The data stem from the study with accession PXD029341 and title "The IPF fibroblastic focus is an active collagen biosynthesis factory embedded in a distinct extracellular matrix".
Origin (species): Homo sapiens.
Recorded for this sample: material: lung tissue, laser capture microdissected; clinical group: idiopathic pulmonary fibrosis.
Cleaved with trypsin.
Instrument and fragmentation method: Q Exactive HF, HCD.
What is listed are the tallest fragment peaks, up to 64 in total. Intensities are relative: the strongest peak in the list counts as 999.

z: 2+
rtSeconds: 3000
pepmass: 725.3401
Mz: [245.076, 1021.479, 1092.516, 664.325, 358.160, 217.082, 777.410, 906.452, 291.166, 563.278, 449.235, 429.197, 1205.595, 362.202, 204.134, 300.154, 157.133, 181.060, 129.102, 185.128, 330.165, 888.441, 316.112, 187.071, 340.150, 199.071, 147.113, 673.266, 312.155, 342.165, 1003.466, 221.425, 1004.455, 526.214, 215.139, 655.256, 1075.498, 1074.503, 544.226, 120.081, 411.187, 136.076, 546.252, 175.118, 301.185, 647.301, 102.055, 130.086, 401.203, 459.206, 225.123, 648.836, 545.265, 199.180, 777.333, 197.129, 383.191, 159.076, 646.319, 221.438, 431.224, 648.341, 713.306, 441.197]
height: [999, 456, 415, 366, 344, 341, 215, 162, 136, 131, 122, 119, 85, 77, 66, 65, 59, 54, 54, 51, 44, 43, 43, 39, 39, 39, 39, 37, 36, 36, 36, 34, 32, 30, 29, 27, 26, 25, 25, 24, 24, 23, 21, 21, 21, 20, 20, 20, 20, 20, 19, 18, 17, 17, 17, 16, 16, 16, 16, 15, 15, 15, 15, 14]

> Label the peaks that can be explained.
147.113 y1; 204.134 y2; 291.166 y3; 362.202 y4; 449.235 y5; 563.278 y6; 664.325 y7; 777.410 y8; 906.452 y9; 1021.479 y10; 1092.516 y11; 1205.595 y12; 245.076 b2; 358.160 b3; 429.197 b4; 544.226 b5; 673.266 b6; 129.102 y1-H2O; 130.086 y1-NH3; 431.224 y5-H2O; 545.265 y6-H2O; 546.252 y6-NH3; 646.319 y7-H2O; 647.301 y7-NH3; 888.441 y9-H2O; 1003.466 y10-H2O; 1004.455 y10-NH3; 1074.503 y11-H2O; 1075.498 y11-NH3; 340.150 b3-H2O; 411.187 b4-H2O; 526.214 b5-H2O; 655.256 b6-H2O; 217.082 a2; 330.165 a3; 401.203 a4; 157.133 int(LA-CO); 159.076 int(SA); 185.128 int(LA); 187.071 int(AD); 197.129 int(IT-H2O); 215.139 int(IT); 300.154 int(LAD); 316.112 int(ADE); 459.206 int(DEIT); 102.055 imm E

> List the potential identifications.
DELADEITNSASGK
Est. probability: 0.99